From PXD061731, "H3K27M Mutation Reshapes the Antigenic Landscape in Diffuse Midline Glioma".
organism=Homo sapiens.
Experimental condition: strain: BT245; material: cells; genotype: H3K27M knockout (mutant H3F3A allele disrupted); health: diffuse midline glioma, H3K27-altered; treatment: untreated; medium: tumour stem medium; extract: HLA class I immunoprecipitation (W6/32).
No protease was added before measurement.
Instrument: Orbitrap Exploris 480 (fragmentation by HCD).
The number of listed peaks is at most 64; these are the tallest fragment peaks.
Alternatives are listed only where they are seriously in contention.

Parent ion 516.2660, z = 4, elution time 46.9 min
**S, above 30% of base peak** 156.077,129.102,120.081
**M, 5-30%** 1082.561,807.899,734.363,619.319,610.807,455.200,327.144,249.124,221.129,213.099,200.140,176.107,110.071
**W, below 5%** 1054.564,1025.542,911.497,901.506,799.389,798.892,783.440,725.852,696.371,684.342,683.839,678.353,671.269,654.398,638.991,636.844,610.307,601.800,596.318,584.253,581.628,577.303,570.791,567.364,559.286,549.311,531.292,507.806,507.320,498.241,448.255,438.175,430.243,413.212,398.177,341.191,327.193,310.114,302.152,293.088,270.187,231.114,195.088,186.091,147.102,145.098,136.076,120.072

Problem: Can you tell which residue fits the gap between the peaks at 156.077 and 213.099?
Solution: The gap comes to 57.022. The residue that fits is glycine (G), residue mass 57.021.

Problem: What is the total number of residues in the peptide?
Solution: A total of 19 residues.

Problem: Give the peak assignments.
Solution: 110.07 (imm(H)), 120.08 (imm(F)), 156.08 (y1), 195.09 (y2-H2O), 200.14 (internal AK), 213.10 (y2), 221.13 (a2), 231.11 (b2-H2O), 249.12 (b2), 302.15 (b3-H2O), 310.11 (y3-NH3), 327.14 (y3), 341.19 (internal PSR), 398.18 (y4), 413.21 (b7++), 430.24 (b4-H2O), 438.18 (y5-NH3), 448.26 (b4), 455.20 (y5), 567.36 (internal PSRIL), 570.79 (y11++), 581.63 (y16+++), 610.31 (y12-H2O++), 610.81 (y12-NH3++), 619.32 (y12++), 638.99 (y18+++), 654.40 (internal PSRILS), 671.27 (y7), 683.84 (y13++), 684.34 (y13++ M+1), 696.37 (b6), 725.85 (y14-NH3++), 734.36 (y14++), 798.89 (y15-H2O++), 799.39 (y15-NH3++), 807.90 (y15++)

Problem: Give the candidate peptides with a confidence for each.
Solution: FTAKFTEPSRILSEGANGH
Estimated probability: 0.99

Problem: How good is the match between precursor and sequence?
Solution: The calculated m/z comes out at 516.2643, for an error of +3.4 ppm.

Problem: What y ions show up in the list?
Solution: y1, y2, y3, y4, y5, y7, y11, y12, y13, y14, y15, y16 and y18.